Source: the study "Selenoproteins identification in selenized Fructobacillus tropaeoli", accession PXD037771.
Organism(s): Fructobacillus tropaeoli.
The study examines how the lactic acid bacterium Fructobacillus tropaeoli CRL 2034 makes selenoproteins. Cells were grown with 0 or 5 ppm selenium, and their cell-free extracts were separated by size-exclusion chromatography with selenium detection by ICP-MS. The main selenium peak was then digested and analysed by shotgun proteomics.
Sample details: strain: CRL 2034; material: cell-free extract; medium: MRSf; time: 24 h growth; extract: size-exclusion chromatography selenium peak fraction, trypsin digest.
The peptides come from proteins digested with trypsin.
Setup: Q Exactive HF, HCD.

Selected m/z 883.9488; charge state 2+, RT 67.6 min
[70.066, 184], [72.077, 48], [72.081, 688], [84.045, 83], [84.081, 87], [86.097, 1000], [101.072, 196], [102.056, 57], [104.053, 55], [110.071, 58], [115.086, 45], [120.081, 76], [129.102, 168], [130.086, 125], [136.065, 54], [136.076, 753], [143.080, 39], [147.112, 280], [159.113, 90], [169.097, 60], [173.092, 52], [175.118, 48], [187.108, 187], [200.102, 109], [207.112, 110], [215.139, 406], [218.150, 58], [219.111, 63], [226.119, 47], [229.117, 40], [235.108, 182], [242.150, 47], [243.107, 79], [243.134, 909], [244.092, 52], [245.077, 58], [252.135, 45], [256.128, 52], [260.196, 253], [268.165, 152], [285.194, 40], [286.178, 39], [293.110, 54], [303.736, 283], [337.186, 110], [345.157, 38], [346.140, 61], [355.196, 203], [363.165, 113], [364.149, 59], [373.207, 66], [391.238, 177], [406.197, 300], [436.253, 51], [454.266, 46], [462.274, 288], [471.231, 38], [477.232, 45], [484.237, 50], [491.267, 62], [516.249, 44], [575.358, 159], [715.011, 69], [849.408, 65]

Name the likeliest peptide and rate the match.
{"LEYAQNMDQVLAMLK": 0.99}

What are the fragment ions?
147.112: y1
260.196: y2
391.238: y3
462.274: y4
575.358: y5
243.134: b2
406.197: b3
477.232: b4
129.102: y1-H2O
130.086: y1-NH3
215.139: a2
200.102: internal-AQ
207.112: internal-YA-CO
235.108: internal-YA
243.107: internal-QN
244.092: internal-DQ
293.110: internal-EY
346.140: internal-EYA-H2O
363.165: internal-YAQ
364.149: internal-EYA
72.081: imm. V
84.045: imm. E-H2O
84.081: imm. K-NH3
86.097: imm. L/I
101.072: imm. Q
102.056: imm. E
104.053: imm. M
136.076: imm. Y

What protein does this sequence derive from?
Tryptophan--tRNA ligase (R53137_KAKDMLNK_00957, A0ABM9MVX5), residues 297 to 311; the same sequence is also encoded elsewhere (other genes: 1).

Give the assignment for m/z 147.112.
m/z 147.112: y1, the last residue (K), charge 1+.